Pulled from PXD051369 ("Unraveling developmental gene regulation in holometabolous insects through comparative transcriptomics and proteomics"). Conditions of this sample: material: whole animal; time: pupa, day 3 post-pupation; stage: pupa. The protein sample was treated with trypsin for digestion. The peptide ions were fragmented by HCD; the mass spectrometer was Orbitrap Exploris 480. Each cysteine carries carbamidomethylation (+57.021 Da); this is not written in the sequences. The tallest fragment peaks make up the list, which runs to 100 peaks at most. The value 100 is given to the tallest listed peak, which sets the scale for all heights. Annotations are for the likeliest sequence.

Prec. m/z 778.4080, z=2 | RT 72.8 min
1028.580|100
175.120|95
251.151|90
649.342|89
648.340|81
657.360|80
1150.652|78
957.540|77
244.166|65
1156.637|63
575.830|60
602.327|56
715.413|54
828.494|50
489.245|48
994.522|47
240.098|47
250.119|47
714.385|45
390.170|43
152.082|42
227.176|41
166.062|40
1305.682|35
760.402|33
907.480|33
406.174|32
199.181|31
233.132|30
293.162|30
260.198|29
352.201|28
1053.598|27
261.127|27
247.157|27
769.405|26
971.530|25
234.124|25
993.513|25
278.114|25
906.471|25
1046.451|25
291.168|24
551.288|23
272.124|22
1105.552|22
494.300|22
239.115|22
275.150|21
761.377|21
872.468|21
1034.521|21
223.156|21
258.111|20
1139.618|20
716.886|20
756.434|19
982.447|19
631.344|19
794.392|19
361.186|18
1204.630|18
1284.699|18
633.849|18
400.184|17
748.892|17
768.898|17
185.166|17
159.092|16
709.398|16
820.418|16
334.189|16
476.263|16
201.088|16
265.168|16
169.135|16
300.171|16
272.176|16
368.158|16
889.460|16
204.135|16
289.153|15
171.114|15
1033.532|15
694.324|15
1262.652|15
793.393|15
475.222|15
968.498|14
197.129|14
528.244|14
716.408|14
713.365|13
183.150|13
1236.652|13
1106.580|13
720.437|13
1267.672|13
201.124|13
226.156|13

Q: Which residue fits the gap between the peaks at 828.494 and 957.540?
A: The interval measures 129.046 and matches glutamate (E), residue mass 129.043.

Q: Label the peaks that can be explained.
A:
175.120	y1
361.186	y3
489.245	y4
602.327	y5
715.413	y6
828.494	y7
957.540	y8
1028.580	y9
1156.637	y10
1284.699	y11
272.124	b3
400.184	b4
528.244	b5
1139.618	y10-17
1267.672	y11-17
633.849	y11-18(2+)
769.405	parent-18(2+)

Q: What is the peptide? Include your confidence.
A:
#1 AAEQQAELLIQADR (99%)

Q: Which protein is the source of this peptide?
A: Malate dehydrogenase (A0A8R2AN23), residues 26 to 39.

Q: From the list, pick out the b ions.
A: b3, b4 and b5.